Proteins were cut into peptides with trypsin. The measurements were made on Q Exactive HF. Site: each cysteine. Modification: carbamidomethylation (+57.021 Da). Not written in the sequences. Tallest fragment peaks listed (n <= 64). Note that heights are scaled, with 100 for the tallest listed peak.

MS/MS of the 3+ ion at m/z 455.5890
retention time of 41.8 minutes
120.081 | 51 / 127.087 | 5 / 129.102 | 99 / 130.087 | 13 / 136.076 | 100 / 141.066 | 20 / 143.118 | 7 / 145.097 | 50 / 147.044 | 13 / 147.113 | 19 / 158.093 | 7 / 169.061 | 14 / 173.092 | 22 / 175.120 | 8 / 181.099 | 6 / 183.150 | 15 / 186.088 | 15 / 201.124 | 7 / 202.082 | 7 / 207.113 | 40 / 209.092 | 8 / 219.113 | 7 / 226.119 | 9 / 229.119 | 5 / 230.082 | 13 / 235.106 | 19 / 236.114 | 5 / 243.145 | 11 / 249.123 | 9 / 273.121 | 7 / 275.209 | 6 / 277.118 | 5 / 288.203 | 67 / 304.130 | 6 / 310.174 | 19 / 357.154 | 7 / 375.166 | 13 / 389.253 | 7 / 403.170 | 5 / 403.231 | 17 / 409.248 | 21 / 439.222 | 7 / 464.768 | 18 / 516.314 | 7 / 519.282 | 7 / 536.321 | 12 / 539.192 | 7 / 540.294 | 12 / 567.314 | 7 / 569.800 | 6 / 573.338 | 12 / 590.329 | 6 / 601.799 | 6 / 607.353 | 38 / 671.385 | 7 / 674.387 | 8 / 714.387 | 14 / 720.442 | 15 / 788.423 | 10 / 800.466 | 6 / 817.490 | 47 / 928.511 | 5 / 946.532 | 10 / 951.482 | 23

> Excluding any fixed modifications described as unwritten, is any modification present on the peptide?
None to report.

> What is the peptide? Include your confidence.
TAIKYNTGIDLR [99%]

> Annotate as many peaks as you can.
136.076 = imm(Y) | 145.097 = a2+ | 158.093 = y1-NH3+ | 173.092 = b2+ | 175.120 = y1+ | 288.203 = y2+ | 403.231 = y3+ | 516.314 = y4+ | 540.294 = y9++ | 573.338 = y5+ | 674.387 = y6+ | 788.423 = y7+ | 951.482 = y8+
Likely co-fragmented peptide: ANSFEPIAFNKK (3+, m/z 455.91): 147.113 = y1+ | 186.088 = b2+ | 273.121 = b3+ | 275.209 = y2+ | 389.253 = y3+ | 536.321 = y4+ | 607.353 = y5+ | 720.442 = y6+ | 817.490 = y7+ | 946.532 = y8+